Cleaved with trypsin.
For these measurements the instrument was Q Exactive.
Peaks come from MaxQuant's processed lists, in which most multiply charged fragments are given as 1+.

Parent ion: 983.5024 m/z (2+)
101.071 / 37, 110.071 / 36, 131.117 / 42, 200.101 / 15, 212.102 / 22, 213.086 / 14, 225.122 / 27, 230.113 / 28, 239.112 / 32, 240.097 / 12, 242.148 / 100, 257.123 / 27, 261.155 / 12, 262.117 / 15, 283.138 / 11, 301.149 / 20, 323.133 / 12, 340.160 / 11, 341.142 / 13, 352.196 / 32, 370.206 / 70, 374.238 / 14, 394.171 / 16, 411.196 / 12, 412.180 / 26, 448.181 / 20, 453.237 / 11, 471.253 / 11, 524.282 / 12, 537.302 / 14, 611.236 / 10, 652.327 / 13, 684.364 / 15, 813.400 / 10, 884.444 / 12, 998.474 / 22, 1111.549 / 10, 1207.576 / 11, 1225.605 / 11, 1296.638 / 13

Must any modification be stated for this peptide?
No, there is none to report.

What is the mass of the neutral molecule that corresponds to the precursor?
The m/z less the proton mass (1.00728), all multiplied by 2, is 1964.990 Da.

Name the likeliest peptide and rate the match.
1. LQQTAQANLNAENSLHTL	99%

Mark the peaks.
y6 at 684.364; y7 at 813.400; y8 at 884.444; y9 at 998.474; y11 at 1225.605; y12 at 1296.638; b2 at 242.148; b3 at 370.206; b4 at 471.253; b2-17 at 225.122; b3-18 at 352.196; b4-18 at 453.237; b5-18 at 524.282; b6-18 at 652.327; internal-AQ at 200.101; internal-QT-18 at 212.102; internal-QT at 230.113; internal-HT at 239.112; internal-QQ at 257.123; internal-QTA-18 at 283.138; internal-QTA at 301.149; imm Q at 101.071; imm H at 110.071